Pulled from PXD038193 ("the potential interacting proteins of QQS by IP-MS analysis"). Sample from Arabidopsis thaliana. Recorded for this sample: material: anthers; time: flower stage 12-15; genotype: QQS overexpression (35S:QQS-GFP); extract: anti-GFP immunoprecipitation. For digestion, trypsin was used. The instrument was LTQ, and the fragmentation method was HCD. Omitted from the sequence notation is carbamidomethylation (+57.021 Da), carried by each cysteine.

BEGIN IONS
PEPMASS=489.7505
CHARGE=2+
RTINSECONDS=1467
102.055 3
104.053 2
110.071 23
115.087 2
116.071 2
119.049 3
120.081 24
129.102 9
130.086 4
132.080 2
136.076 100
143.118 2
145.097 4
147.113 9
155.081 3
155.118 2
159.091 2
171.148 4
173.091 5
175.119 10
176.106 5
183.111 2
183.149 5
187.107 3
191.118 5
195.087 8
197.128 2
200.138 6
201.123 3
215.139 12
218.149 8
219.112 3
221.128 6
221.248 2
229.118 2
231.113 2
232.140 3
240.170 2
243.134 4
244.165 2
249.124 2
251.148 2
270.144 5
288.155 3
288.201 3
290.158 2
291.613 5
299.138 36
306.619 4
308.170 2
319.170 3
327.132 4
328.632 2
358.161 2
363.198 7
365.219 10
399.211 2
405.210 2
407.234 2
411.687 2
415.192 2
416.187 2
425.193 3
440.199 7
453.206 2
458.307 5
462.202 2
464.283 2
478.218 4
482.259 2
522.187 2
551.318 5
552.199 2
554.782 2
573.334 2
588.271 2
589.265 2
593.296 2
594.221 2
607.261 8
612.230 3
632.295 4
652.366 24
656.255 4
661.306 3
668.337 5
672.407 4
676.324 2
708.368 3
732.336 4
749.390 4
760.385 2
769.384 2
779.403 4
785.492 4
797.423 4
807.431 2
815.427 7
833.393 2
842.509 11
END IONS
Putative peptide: YYTSVFAK (0.99)
Modifications: none
Calculated monoisotopic mass: 977.4858 Da
Error: +0.6 ppm
Explained intensity: 50%
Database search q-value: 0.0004
Measured neutral mass: 977.486 Da
Peptide ends: one end was not made by the enzyme
Marked peaks:
120.08  imm. F
129.10  y1-H2O
130.09  y1-NH3
136.08  imm. Y
147.11  y1
187.11  int(SV)
191.12  int(FA-CO)
200.14  y2-H2O
201.12  y2-NH3
218.15  y2
219.11  int(FA)
270.14  int(TSV-H2O)
288.16  int(TSV)
299.14  a2
327.13  b2
365.22  y3
399.21  y7-H2O²⁺
405.21  int(SVFA)
464.28  y4
551.32  y5
652.37  y6
797.42  y7-H2O
815.43  y7